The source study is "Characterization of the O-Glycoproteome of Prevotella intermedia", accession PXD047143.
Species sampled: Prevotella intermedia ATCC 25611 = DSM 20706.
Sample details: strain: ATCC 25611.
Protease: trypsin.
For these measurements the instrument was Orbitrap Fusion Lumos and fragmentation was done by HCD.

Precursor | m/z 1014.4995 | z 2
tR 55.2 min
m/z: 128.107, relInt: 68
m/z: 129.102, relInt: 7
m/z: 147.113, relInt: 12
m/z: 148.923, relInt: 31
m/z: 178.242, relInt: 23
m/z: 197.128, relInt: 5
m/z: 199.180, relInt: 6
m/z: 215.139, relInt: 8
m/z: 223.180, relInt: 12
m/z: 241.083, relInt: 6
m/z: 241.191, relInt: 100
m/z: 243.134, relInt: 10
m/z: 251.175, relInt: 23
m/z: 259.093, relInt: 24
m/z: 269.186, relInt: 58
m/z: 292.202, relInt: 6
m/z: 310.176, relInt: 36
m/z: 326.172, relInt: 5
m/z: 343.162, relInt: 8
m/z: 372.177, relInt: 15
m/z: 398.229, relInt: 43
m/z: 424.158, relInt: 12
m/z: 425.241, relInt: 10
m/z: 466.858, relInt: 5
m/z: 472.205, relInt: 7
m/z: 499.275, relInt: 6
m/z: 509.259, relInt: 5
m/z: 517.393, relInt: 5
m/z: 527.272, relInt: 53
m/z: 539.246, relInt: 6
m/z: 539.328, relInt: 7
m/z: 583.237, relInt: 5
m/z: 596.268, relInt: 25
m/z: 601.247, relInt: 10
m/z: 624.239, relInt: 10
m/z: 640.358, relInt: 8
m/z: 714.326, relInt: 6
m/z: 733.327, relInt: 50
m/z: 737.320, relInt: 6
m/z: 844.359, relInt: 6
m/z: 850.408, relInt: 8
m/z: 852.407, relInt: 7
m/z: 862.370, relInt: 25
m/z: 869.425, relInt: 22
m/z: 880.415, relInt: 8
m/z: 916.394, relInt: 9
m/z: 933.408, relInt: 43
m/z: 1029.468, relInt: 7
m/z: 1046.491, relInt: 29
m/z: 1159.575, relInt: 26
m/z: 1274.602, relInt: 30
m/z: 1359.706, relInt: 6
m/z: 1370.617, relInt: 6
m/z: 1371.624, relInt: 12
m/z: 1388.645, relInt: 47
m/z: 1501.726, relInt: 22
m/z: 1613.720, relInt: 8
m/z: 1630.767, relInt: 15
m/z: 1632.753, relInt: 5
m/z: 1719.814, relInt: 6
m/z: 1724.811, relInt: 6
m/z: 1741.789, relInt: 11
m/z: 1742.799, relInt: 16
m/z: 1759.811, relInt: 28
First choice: [Acetyl]-LIEELNDLLAEHGNDYK (prob. 0.70)
Precursor neutral mass: 2026.984 Da
Assigned peaks: a2 = 241.191 | a1 = 128.107 | b2 = 269.186 | b4 = 527.272 | y6 = 733.327 | y12 = 1388.645 | b3 = 398.229 | y8 = 933.408 | y2 = 310.176 | y11 = 1274.602 | y9 = 1046.491 | y15 = 1759.811 | y10 = 1159.575 | y5 = 596.268 | y7 = 862.370 | EE internal = 259.093 | b2-H2O = 251.175 | b7 = 869.425 | y13 = 1501.726 | y15-NH3 = 1742.799 | y14 = 1630.767 | IEE internal = 372.177 | y12-NH3 = 1371.624 | HGND internal = 424.158 | y1 = 147.113 | y15-H2O = 1741.789 | IE internal = 243.134 | IE-CO internal = 215.139 | LND internal = 343.162 | b5 = 640.358 | y15++ = 880.415 | b7-NH3 = 852.407 | ELND internal = 472.205 | y9-NH3 = 1029.468 | y1-H2O = 129.102 | a4 = 499.275 | y4 = 539.246 | y7-H2O = 844.359 | EE-H2O internal = 241.083 | b4-H2O = 509.259